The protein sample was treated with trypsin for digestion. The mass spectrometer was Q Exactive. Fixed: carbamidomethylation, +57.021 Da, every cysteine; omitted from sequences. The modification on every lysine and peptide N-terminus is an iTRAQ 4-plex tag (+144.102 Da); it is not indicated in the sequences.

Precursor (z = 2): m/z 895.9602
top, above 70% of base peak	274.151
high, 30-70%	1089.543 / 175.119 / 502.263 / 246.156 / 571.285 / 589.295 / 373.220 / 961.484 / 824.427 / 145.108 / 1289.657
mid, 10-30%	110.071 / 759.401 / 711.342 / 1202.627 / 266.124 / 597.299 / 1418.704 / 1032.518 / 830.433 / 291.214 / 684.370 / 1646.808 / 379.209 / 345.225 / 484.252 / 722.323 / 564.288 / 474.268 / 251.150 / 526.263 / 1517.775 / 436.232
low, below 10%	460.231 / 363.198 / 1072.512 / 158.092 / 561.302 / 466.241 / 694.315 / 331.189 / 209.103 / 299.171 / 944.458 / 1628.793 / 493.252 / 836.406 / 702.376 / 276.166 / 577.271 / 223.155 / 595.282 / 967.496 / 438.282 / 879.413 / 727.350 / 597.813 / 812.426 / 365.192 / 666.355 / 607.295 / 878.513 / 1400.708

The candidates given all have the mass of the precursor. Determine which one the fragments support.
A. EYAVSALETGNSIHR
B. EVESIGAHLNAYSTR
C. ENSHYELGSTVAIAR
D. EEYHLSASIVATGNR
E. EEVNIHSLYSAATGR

B.

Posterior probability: 99%
Annotation: 110.071 = H immonium; 145.108 = intact tag; 158.092 = y1-NH3; 175.119 = y1; 209.103 = internal AH; 223.155 = internal HL-CO; 246.156 = a1; 251.150 = internal HL; 266.124 = internal GAH; 274.151 = b1; 276.166 = y2; 299.171 = internal LNA; 345.225 = a2; 363.198 = y3; 365.192 = internal HLN; 373.220 = b2; 379.209 = internal IGAH; 436.232 = internal AHLN; 474.268 = a3; 484.252 = b8²⁺; 502.263 = b3; 526.263 = y4; 561.302 = a4; 571.285 = b4-H2O; 589.295 = b4; 597.299 = y5; 597.813 = b10²⁺; 684.370 = b5-H2O; 694.315 = y6-NH3; 702.376 = b5; 711.342 = y6; 759.401 = b6; 812.426 = b7-H2O; 824.427 = y7; 830.433 = b7; 944.458 = y8-NH3; 961.484 = y8; 967.496 = b8; 1032.518 = y9; 1072.512 = y10-NH3; 1089.543 = y10; 1202.627 = y11; 1289.657 = y12; 1418.704 = y13; 1517.775 = y14